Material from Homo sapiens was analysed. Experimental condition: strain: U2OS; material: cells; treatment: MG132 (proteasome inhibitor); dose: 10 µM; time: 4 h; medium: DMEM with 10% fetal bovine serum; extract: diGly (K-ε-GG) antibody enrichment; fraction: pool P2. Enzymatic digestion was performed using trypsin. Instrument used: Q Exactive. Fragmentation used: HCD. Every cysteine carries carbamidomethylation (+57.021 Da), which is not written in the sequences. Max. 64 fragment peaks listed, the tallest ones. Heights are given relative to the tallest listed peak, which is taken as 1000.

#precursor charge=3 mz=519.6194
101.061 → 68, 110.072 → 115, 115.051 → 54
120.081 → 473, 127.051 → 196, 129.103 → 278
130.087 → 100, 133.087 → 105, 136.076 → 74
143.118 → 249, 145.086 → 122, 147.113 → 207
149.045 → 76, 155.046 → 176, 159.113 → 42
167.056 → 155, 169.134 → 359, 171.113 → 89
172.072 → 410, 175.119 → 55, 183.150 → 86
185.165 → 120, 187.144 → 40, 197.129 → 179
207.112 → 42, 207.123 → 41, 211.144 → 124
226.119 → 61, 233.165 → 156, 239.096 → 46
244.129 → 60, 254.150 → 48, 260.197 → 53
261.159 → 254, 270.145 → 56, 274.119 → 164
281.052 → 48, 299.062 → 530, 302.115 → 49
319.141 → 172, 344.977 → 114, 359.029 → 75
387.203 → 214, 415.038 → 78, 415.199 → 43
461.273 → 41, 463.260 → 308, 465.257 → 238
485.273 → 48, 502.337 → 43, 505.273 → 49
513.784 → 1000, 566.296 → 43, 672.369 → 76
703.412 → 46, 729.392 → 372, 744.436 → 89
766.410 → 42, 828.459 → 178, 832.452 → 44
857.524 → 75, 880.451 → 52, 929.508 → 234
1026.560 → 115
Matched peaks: y8^2 513.784, imm. F 120.081, b2 172.072, y1-H2O 129.103, y2 261.159, y7^2 465.257, y7 929.508, y1 147.113, b2-NH3 155.046, b3 319.141, y8 1026.560, y1-NH3 130.087, y2-NH3 244.129, b3-NH3 302.115, y8-NH3^2 505.273, y5 703.412, y6 832.452, int(PPEK[+114.0429]) 566.296, b4-NH3 415.199, int(PPEK[+114.0429]SI) 766.410, y4 461.273
What it could be:
1. GNFLVPPEK[+114.0429]SINK - 0.99
Modified residues: a diglycine remnant of ubiquitin on K9; Molecular formula: C70H113N19O21; Calculated monoisotopic mass: 1555.8358 Da; Precursor error: +0.3 ppm; Share of listed intensity explained: 44%; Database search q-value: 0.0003; From protein: Phytanoyl-CoA dioxygenase domain-containing protein 1 (PHYHD1, Q5SRE7)